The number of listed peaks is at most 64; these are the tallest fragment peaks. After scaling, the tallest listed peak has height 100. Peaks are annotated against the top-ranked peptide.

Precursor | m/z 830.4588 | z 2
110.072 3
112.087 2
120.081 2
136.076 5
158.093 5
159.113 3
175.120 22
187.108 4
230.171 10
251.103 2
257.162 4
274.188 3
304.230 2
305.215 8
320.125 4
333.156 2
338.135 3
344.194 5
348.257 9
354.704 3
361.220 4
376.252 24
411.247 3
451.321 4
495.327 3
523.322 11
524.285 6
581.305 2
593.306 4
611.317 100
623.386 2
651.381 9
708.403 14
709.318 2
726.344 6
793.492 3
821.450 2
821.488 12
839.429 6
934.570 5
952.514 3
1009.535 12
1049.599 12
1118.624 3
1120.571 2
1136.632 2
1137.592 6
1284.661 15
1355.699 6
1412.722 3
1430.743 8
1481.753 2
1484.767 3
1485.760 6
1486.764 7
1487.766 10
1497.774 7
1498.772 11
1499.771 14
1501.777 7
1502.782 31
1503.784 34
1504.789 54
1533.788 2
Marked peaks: 175.120 y(1) +R, 274.188 y(2) +V, 361.220 y(3) +S, 524.285 y(4) +Y, 611.317 y(5) +S, 726.344 y(6) +D, 839.429 y(7) +L, 952.514 y(8) +L, 1009.535 y(9) +G, 1137.592 y(10) +Q, 1284.661 y(11) +F, 376.252 b(1) +(tmtpro)-A, 523.322 b(2) +F, 651.381 b(3) +Q, 708.403 b(4) +G, 821.488 b(5) +L, 934.570 b(6) +L, 1049.599 b(7) +D, 1136.632 b(8) +S, 158.093 y(1)-NH3, 257.162 y(2)-NH3, 344.194 y(3)-NH3, 593.306 y(5)-H2O, 709.318 y(6)-NH3, 1120.571 y(10)-NH3, 1118.624 b(8)-H2O, 348.257 a(1), 495.327 a(2), 623.386 a(3), 793.492 a(5), 821.450 precursor-H2O++, 159.113 internal SV-CO, 187.108 internal SV, 251.103 internal SY, 320.125 internal SYS-H2O, 333.156 internal FQG, 338.135 internal SYS, 112.087 immonium R-NH3, 120.081 immonium F, 136.076 immonium Y, 305.215 whole tag
Rank 1: (tmtpro)-AFQGLLDSYSVR - confident
PTMs: a TMTpro tag on the N-terminus
Elemental formula: C69[13C]7H119N17[15N]2O22
Theoretical neutral mass: 1658.8953 Da
Share of listed intensity explained: 60%
Bonds covered: 11 of 11
Source protein: Nicotinate phosphoribosyltransferase (Naprt, Q8CC86)
Precursor neutral mass: 1658.903 Da
Residues the ladder does not order: none

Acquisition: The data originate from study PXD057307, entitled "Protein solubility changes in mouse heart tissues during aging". The sample under study is from Mus musculus. Recorded for this sample: material: heart tissue; fraction: 31. Enzyme: trypsin. Instrument = Q Exactive HF; fragmentation = HCD.